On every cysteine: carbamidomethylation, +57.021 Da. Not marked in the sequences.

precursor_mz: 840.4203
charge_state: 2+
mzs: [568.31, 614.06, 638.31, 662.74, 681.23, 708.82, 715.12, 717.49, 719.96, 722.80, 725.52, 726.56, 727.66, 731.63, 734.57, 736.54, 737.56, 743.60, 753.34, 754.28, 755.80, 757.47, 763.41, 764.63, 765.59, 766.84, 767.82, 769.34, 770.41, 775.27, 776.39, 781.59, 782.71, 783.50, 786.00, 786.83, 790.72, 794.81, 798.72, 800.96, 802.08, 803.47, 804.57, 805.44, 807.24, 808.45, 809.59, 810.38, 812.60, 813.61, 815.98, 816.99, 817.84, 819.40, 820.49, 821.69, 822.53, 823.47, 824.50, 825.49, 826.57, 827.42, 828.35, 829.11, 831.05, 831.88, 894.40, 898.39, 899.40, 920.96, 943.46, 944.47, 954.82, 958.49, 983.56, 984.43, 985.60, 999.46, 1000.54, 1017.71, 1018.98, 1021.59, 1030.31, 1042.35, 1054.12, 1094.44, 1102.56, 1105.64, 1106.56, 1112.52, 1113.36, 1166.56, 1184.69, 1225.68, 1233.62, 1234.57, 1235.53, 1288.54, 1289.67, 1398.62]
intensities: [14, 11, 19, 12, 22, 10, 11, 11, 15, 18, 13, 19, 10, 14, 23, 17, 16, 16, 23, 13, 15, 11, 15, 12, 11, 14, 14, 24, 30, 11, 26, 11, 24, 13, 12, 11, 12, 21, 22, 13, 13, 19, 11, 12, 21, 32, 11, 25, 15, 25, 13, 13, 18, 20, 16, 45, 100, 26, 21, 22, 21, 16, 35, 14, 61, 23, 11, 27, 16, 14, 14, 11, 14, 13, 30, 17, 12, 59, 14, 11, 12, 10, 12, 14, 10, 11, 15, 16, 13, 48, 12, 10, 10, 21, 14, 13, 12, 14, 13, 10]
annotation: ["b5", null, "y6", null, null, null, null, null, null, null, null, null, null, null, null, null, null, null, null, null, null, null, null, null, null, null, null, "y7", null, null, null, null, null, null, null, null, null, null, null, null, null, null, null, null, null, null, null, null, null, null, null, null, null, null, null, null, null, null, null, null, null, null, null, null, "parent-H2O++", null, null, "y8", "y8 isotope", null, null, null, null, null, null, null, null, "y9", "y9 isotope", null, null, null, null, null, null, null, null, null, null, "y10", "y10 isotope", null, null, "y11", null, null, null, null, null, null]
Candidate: VLNQLLTEMDGM(+15.99)TAK
Confidence: 90%
Runners-up: VLNQLLTEM(+15.99)DGMTAK [5%]
These differ only in where the modification sits.
Molecular formula: C70H122N18O25S2
Precursor error: -0.6 ppm
Matched intensity: 17%
Backbone bonds with an ion: 6 of 14
Measured neutral mass: 1678.826 Da
Residues whose order the peaks leave open: V1-Q4, D10-K15

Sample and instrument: Species: Ceratopteris richardii. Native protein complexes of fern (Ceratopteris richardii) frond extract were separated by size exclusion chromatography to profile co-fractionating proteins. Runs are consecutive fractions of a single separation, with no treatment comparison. Experimental condition: run type: fraction series; material: frond extract; extract: native extract, size exclusion chromatography. Digestion: trypsin. MS instrument: Orbitrap Fusion. The fragment scans are low resolution (about ±0.5 m/z).